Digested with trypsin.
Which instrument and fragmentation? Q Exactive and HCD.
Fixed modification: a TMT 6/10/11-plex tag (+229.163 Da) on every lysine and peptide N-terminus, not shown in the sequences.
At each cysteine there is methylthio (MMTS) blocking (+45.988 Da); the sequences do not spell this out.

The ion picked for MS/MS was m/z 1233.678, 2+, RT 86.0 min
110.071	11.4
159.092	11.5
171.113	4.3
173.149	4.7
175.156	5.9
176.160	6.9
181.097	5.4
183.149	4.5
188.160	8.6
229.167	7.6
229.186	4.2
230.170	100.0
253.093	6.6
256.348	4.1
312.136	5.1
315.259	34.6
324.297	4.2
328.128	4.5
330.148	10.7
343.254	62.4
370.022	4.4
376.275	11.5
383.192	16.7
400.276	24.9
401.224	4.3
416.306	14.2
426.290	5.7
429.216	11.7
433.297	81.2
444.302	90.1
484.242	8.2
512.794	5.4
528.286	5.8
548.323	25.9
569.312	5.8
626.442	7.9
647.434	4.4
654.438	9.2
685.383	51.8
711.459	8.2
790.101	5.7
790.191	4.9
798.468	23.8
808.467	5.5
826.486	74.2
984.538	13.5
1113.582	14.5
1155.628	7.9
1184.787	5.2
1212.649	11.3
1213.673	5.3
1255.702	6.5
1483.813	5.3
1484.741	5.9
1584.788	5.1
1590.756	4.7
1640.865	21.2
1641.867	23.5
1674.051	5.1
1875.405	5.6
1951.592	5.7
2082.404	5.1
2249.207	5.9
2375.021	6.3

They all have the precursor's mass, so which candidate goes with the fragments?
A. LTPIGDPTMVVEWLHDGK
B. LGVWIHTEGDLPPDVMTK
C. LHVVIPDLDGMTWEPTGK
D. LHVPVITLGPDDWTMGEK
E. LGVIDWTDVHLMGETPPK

Answer A: LTPIGDPTMVVEWLHDGK. b and y ions matched: 15 for A, 3 for B, 3 for C, 2 for D and 3 for E.

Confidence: 99%
Peak labels: 230.170 is intact tag | 444.302 is b2+ | 433.297 is y2+ | 826.486 is b6+ | 343.254 is b1+ | 685.383 is y4+ | 315.259 is a1+ | 548.323 is y3+ | 798.468 is y5+ | 1641.867 is y12+ iso1 | 1640.865 is y12+ | 383.192 is internal PIGD | 1113.582 is y7+ | 416.306 is a2+ | 984.538 is y6+ | 429.216 is internal EWL | 159.092 is W immonium | 376.275 is y1+ | 110.071 is H immonium | 1212.649 is y8+ | 330.148 is internal PTM | 654.438 is b4+ | 711.459 is b5+ | 626.442 is a4+ | 1155.628 is b9+ | 253.093 is internal HD | 528.286 is internal PTMVV | 426.290 is b2-H2O+ | 312.136 is internal PTM-H2O | 171.113 is internal IG